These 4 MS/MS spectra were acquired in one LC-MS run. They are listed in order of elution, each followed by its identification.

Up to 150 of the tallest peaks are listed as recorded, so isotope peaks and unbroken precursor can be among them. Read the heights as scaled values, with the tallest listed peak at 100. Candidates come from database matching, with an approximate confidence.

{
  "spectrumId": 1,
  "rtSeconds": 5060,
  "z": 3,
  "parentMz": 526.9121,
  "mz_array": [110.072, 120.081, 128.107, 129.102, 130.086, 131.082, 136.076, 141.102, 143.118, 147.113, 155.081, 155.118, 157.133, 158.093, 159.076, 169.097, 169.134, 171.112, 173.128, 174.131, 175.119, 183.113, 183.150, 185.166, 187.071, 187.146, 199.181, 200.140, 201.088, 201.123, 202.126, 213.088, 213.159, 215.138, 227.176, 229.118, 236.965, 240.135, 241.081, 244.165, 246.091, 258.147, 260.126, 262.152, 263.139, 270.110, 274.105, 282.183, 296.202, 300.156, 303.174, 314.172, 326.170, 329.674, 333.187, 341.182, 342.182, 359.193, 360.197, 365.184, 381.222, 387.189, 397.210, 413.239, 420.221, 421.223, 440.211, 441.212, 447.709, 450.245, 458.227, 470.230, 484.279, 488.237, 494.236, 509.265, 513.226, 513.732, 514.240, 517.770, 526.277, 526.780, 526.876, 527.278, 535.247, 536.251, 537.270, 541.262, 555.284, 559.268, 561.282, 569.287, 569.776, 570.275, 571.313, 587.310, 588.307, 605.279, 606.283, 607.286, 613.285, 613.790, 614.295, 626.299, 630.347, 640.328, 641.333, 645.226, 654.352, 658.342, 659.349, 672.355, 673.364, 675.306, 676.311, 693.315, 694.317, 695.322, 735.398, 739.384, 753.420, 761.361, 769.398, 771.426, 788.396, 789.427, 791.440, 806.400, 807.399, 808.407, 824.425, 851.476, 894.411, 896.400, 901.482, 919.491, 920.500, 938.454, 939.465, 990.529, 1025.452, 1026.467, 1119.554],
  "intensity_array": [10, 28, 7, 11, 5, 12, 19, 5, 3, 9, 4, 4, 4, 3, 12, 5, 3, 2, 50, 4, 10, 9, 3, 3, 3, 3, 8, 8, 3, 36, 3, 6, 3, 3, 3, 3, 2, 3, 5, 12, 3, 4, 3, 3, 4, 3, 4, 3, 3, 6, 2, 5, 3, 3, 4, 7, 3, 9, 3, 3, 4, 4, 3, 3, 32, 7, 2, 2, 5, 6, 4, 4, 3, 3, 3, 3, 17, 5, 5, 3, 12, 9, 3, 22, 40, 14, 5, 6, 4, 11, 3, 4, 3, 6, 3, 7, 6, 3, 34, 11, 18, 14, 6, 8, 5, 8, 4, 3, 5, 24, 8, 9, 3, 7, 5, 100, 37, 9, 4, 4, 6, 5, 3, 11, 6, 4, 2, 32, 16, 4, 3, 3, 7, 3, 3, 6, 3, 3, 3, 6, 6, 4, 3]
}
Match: [-17.0265]-QEISIMNC[+45.9877]LHHPK (highly likely)
Molecular formula: C67H107N19O19S3
Mass error: -0.5 ppm
From protein: Myosin light chain kinase, smooth muscle (Mylk, D3ZFU9)
Observed mass: 1577.714 Da
Order taken from the database: Q1-E2, N7-H10
Peak identities: {"613.29": "y10++", "513.23": "y8++", "613.79": "y10++ isotope", "244.17": "y2", "129.10": "y1-H2O", "110.07": "imm H", "147.11": "y1", "894.41": "y7", "614.30": "y10++ 2nd isotope", "1025.45": "y8", "213.09": "a2", "241.08": "b2", "513.73": "y8++ isotope", "130.09": "y1-NH3", "447.71": "y7++", "381.22": "y3", "569.78": "y9++", "326.17": "a3"}

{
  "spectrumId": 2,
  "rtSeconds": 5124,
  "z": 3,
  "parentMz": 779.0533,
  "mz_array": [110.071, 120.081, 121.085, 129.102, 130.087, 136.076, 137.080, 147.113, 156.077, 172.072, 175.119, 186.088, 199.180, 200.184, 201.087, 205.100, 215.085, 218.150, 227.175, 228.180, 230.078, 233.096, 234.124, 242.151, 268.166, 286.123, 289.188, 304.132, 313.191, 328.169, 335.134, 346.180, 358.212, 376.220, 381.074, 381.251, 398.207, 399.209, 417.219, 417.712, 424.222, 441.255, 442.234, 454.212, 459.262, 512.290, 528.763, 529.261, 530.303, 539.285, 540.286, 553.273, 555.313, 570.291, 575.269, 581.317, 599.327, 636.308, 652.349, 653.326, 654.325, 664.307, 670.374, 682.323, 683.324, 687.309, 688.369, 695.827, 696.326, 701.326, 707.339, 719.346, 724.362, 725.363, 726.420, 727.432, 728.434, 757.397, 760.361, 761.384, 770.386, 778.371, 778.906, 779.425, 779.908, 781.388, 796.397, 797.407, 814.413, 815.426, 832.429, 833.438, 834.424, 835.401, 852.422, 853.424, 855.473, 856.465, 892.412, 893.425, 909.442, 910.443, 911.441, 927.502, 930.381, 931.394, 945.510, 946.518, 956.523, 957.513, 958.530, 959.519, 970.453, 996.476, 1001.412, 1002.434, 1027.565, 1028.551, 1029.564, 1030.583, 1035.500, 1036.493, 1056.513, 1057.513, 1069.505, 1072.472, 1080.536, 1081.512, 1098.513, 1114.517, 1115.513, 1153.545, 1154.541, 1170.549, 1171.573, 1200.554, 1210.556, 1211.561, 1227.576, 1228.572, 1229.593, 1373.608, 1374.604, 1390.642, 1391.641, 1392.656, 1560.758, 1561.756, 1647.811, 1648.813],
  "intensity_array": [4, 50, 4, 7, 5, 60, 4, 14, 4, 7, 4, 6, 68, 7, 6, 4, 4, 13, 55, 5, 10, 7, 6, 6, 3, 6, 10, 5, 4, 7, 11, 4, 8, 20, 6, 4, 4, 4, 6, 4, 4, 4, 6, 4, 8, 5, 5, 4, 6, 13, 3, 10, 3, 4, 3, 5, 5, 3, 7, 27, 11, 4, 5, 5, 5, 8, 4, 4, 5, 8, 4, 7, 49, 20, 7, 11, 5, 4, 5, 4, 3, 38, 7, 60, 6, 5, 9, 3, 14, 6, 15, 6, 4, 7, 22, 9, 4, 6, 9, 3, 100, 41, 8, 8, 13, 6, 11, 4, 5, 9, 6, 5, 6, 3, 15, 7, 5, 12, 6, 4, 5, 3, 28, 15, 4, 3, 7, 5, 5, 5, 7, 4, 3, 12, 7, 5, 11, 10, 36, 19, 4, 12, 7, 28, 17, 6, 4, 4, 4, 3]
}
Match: IIMTASASGIYGNFGQANYSAAK (almost certain)
Molecular formula: C103H159N27O33S
Mass error: +2.8 ppm
From protein: Peroxisomal multifunctional enzyme type 2 (Hsd17b4, P97852)
Observed mass: 2334.138 Da
Order taken from the database: S6-A7
Peak identities: {"909.44": "y9", "199.18": "a2", "136.08": "imm Y", "227.18": "b2", "120.08": "imm F", "724.36": "y7", "910.44": "y9 isotope", "1227.58": "y12", "1390.64": "y13", "1056.51": "y10", "653.33": "y6", "852.42": "y8", "725.36": "y7 isotope", "376.22": "y4", "1228.57": "y12 isotope", "1391.64": "y13 isotope", "1057.51": "y10 isotope", "832.43": "b9", "814.41": "b9-H2O", "147.11": "y1", "218.15": "y2", "539.29": "y5", "1170.55": "y11", "1373.61": "y13-NH3", "1210.56": "y12-NH3", "335.13": "int. YGN", "945.51": "b10", "654.33": "y6 isotope", "289.19": "y3", "1211.56": "y12-NH3 isotope", "892.41": "y9-NH3", "853.42": "y8 isotope", "687.31": "y13-NH3++", "459.26": "b4", "358.21": "b3", "911.44": "y9 2nd isotope", "927.50": "b10-H2O", "1374.60": "y13-NH3 isotope", "129.10": "y1-H2O", "328.17": "int. IMT-H2O", "200.18": "a2 isotope", "835.40": "y8-NH3", "233.10": "int. MT", "172.07": "int. GN", "530.30": "b5", "417.22": "int. IMTA", "286.12": "int. MTA-H2O", "186.09": "int. GQ", "833.44": "b9 isotope", "1392.66": "y13 2nd isotope", "599.33": "b6-H2O", "528.76": "y10++", "696.33": "y13++ isotope", "130.09": "y1-NH3", "512.29": "b5-H2O", "304.13": "int. MTA", "228.18": "b2 isotope", "121.09": "imm F isotope", "441.26": "b4-H2O", "529.26": "y10++ isotope", "205.10": "int. MT-CO", "1153.55": "y11-NH3", "946.52": "b10 isotope", "137.08": "imm Y isotope", "1560.76": "y15", "417.71": "y8-H2O++", "688.37": "b7", "1561.76": "y15 isotope", "346.18": "int. IMT", "695.83": "y13++", "707.34": "y7-NH3", "757.40": "b8-H2O", "215.09": "int. MT-H2O", "1154.54": "y11-NH3 isotope", "636.31": "y6-NH3", "540.29": "y5 isotope"}

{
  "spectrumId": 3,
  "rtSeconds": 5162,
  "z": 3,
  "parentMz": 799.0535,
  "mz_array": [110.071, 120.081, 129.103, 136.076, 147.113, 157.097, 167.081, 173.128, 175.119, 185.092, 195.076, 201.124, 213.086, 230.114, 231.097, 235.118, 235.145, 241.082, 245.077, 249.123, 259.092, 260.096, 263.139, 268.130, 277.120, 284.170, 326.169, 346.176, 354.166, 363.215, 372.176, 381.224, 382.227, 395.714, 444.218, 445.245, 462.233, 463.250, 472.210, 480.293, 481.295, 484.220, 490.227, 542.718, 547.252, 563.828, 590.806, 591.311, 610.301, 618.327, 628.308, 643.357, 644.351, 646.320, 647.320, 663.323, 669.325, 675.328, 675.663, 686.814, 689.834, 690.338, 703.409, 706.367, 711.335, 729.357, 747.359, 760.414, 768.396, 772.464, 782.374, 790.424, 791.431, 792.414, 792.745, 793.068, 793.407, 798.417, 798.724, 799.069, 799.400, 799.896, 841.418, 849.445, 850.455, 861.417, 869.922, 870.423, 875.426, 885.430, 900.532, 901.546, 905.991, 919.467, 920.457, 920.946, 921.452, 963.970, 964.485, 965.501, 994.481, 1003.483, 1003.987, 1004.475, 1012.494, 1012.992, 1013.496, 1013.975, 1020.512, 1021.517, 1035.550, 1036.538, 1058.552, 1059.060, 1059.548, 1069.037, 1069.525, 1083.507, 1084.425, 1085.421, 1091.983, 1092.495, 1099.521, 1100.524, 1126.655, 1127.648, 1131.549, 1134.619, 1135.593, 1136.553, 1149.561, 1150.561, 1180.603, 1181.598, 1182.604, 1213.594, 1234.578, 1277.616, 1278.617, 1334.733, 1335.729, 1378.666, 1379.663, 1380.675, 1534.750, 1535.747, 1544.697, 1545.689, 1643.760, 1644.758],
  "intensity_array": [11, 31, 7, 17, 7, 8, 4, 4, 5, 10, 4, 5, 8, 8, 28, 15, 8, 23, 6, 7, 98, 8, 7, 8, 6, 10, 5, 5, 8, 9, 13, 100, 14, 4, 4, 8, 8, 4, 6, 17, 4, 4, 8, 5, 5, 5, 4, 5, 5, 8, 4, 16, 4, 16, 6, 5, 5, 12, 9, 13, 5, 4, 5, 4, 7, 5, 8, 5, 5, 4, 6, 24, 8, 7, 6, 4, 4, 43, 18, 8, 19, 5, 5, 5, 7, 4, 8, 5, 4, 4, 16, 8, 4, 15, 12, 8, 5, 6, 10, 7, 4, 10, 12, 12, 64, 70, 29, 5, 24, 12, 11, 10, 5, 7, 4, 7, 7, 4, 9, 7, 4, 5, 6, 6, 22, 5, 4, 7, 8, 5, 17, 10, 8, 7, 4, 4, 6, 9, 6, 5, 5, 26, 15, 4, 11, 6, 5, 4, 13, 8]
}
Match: EELPSTGFGVTQETEFYVPHK (almost certain)
Molecular formula: C109H159N25O36
Mass error: +0.3 ppm
Observed mass: 2394.139 Da
Order taken from the database: G9-V10
Peak identities: {"381.22": "y3", "259.09": "b2", "1012.99": "y18++ isotope", "1012.49": "y18++", "120.08": "imm F", "1013.50": "y18++ 2nd isotope", "231.10": "a2", "1378.67": "y11", "1020.51": "y8", "790.42": "y6", "241.08": "b2-H2O", "480.29": "y4", "136.08": "imm Y", "1149.56": "y9", "643.36": "y5", "235.12": "int. PH", "1379.66": "y11 isotope", "919.47": "y7", "382.23": "y3 isotope", "372.18": "b3", "675.33": "y18+++", "920.46": "y16++", "1021.52": "y8 isotope", "1534.75": "y13", "110.07": "imm H", "1003.48": "y8-NH3", "284.17": "y2", "1150.56": "y9 isotope", "185.09": "int. PS", "675.66": "y18+++ isotope", "1277.62": "y10", "363.22": "y3-H2O", "230.11": "int. TQ", "354.17": "b3-H2O", "490.23": "int. PSTGF", "791.43": "y6 isotope", "260.10": "b2 isotope", "235.15": "int. YV-CO", "157.10": "int. GV", "869.92": "y15++", "147.11": "y1", "249.12": "int. EF-CO", "129.10": "y1-H2O", "263.14": "int. YV", "1069.04": "y19++", "1535.75": "y13 isotope", "1278.62": "y10 isotope", "963.97": "y17++", "277.12": "int. EF", "841.42": "y14++", "689.83": "y11++", "201.12": "int. VT", "547.25": "int. PSTGFG", "870.42": "y15++ isotope", "481.30": "y4 isotope", "1380.68": "y11 2nd isotope", "861.42": "y15-NH3++", "173.13": "int. VT-CO", "167.08": "int. PS-H2O", "395.71": "y6++", "1131.55": "y9-H2O", "690.34": "y11++ isotope"}

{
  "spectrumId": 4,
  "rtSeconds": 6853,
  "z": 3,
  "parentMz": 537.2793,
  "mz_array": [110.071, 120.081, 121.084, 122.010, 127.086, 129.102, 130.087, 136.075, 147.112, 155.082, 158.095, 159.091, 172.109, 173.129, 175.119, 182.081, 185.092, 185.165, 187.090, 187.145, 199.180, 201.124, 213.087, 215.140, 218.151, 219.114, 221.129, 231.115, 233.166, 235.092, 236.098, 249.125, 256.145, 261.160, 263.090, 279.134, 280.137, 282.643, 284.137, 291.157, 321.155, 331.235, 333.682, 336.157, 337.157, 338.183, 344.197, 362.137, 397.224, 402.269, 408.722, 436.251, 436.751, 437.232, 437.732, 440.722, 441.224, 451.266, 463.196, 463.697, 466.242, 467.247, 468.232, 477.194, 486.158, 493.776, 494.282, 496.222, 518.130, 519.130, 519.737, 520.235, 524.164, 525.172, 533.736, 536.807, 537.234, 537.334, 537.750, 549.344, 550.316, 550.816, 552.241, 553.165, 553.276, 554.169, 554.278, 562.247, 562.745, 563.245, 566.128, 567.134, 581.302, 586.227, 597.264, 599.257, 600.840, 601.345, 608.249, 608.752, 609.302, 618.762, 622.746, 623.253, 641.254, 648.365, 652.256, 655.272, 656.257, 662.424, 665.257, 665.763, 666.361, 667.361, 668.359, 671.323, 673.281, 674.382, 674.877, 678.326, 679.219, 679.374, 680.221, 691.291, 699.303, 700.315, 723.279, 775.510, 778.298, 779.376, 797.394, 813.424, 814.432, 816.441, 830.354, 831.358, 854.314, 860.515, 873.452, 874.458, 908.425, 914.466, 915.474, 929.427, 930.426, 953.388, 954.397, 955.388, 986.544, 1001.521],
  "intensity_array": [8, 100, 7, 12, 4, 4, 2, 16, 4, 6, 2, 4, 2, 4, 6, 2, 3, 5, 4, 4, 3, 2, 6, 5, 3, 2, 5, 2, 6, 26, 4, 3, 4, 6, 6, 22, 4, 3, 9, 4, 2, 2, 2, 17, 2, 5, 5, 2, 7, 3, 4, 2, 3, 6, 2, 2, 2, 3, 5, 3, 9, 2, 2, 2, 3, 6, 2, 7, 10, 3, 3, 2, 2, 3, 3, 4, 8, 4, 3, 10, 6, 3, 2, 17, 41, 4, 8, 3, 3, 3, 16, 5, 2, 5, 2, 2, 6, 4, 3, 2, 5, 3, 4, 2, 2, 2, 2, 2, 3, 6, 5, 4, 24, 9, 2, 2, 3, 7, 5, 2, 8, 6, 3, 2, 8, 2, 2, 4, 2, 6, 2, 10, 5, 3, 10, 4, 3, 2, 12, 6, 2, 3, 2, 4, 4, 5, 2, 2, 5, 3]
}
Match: C[+45.9877]LFTLLGHLDYIR (highly likely)
Molecular formula: C74H116N18O18S2
Mass error: +0.3 ppm
From protein: Coatomer subunit alpha (Copa, G3V6T1)
Observed mass: 1608.816 Da
Order taken from the database: C1-L2, L9-D10, Y11-I12
Peak identities: {"120.08": "imm F", "235.09": "a2", "136.08": "imm Y", "122.01": "a1", "873.45": "y7", "110.07": "imm H", "674.38": "y11++", "121.08": "imm F isotope", "437.23": "y7++", "175.12": "y1", "874.46": "y7 isotope", "493.78": "y8++", "679.37": "y5", "550.32": "y9++", "263.09": "b2", "600.84": "y10++", "986.54": "y8", "236.10": "a2 isotope", "601.35": "y10++ isotope", "408.72": "y6++", "816.44": "y6", "550.82": "y9++ isotope", "451.27": "y3", "494.28": "y8++ isotope", "437.73": "y7++ isotope", "158.10": "y1-NH3"}

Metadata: In terms of species, the sample is from Rattus norvegicus. The sample: strain: BXH6 recombinant inbred; material: liver; genotype: wild type. Digestion: trypsin. Fragmentation was carried out by HCD, with Orbitrap Exploris 480 as the instrument.